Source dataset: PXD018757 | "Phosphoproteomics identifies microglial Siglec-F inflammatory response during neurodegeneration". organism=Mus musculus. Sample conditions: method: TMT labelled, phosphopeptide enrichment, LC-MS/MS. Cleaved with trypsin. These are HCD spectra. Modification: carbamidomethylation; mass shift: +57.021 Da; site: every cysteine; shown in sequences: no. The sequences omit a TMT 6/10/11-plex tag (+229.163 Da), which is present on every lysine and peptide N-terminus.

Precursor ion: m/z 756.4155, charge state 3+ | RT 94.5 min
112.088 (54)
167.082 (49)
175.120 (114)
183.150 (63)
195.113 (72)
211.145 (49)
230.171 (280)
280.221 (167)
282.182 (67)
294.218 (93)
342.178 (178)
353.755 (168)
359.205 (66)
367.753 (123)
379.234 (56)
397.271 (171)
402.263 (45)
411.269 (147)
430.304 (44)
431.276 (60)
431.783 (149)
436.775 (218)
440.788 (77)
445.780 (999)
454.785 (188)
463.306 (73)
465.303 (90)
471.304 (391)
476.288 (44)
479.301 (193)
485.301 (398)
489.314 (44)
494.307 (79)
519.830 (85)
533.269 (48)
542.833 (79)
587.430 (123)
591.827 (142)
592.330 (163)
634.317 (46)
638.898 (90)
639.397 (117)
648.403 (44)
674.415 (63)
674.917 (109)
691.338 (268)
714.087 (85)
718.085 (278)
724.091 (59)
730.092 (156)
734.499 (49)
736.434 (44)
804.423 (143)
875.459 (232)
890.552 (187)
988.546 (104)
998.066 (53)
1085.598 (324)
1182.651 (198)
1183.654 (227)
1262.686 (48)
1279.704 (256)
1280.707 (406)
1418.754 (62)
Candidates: {"KFSS[Phospho]PPPLAIGTSSPSR": "90%", "KFS[Phospho]SPPPLAIGTSSPSR": "5%"}
Positional isomers that this scan does not fully resolve.
Calculated mass: 2266.2128 Da
Share of listed intensity explained: 44%
Cleavages seen: 11 of 16
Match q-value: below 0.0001
Observed mass: 2266.225 Da
Matched peaks for the first candidate:
112.088 Imm-R-NH3
175.120 y1
183.150 int(PL-CO)
195.113 int(PP)
211.145 int(PL)
230.171 intact tag
282.182 int(PLA)
294.218 b1++
342.178 y3-NH3
359.205 y3
367.753 b2++
379.234 int(PPLA)
402.263 b3-H2O++
411.269 b3++
445.780 b4-H3PO4++
476.288 int(PPPLA)
494.307 b5-H3PO4++
533.269 y5
542.833 b6-H3PO4++
587.430 b1
591.827 b6++
592.330 b6++ isotope
634.317 y6
691.338 y7
734.499 b2
804.423 y8
875.459 y9
890.552 b4-H3PO4
998.066 b16-H3PO4++
1262.686 y13-NH3